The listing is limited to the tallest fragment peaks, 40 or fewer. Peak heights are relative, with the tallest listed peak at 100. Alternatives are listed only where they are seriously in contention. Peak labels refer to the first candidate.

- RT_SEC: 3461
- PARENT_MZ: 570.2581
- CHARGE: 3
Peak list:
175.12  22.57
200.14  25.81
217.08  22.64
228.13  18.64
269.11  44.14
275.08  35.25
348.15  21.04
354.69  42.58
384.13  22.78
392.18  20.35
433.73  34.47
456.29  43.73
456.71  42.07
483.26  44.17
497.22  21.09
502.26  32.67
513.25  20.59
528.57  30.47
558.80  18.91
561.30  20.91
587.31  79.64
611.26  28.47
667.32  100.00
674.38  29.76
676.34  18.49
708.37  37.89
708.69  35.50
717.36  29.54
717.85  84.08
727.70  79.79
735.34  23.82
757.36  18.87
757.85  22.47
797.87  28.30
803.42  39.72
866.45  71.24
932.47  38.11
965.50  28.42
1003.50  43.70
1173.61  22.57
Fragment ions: y4 at 561.30, y5 +L at 674.38, y6 +E at 803.42, y7 +E at 932.47, y8 +A at 1003.50, y8(2+) at 502.26, y9(2+) +L at 558.80, y10 +G at 1173.61, y10(2+) at 587.31, y11(2+) +C[Carbamidomethyl] at 667.32, y12(2+) +T at 717.85, y13(2+) +C[Carbamidomethyl] at 797.87, b2 +NC[Carbamidomethyl] at 275.08
Peptide call: NC[Carbamidomethyl]TC[Carbamidomethyl]GLAEELEREK
Match probability: 99%
PTMs: carbamidomethylation on C2 and carbamidomethylation on C4
Chemical formula: C67H113N21O27S2
Calculated mass: 1707.7556 Da
Cleavages seen: 10 of 13
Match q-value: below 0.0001
Protein: Anamorsin (Ciapin1, G3HIL4)
Measured neutral mass: 1707.752 Da

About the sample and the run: The specimen is from Cricetulus griseus. Recorded for this sample: strain: CHO-K1 (monoclonal antibody producing); material: cells; medium: SFM-II; treatment: 37 °C (no shift). Protein digestion was performed with trypsin. The fragmentation method was HCD, and the measurements were made on Orbitrap Eclipse.